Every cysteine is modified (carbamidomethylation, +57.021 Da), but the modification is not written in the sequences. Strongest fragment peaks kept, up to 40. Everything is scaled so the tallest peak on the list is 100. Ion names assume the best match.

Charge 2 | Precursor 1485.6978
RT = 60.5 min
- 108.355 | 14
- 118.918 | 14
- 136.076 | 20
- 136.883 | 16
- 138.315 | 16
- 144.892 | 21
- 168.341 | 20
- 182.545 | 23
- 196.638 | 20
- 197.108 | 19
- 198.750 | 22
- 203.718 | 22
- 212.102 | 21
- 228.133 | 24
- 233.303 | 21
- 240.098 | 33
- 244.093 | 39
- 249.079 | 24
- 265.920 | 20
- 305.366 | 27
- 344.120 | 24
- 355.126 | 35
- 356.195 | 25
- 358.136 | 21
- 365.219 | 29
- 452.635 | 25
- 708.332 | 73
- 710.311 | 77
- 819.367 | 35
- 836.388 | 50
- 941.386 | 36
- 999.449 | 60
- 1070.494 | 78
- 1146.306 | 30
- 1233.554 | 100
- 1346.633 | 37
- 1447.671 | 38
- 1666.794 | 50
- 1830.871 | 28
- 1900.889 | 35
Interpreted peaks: 365.219: y3 +FAK; 708.332: y6 +NND; 836.388: y7 +Q; 999.449: y8 +Y; 1070.494: y9 +A; 1233.554: y10 +Y; 1346.633: y11 +I; 1447.671: y12 +T; 1900.889: b16; 819.367: y7-17; 240.098: b2-18; 355.126: b3-18; 710.311: b6-18; 941.386: b8-17; 228.133: int. NL; 244.093: int. QD; 344.120: int. NND; 356.195: int. QNL; 358.136: int. DQN; 136.076: Y immonium
Possible peptides:
* EQDQNLTEIAYFATIYAYQNNDFAK | 90%
Monoisotopic mass: 2969.3719 Da
Error: +3.1 ppm
Explained intensity: 66%
Backbone bonds with an ion: 8 of 24
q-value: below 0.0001
Precursor neutral mass: 2969.381 Da
Order taken from the database: E1-A13, N20-D22, F23-K25

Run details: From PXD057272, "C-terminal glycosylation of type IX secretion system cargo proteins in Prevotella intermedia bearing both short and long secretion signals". The biological material was derived from Prevotella intermedia ATCC 25611 = DSM 20706. Sample details: strain: ATCC 25611; medium: brain-heart infusion and tryptic soy broth with hemin, vitamin K and cysteine; time: 24 h growth. The digestion used trypsin. The peptides were measured on Orbitrap Fusion Lumos.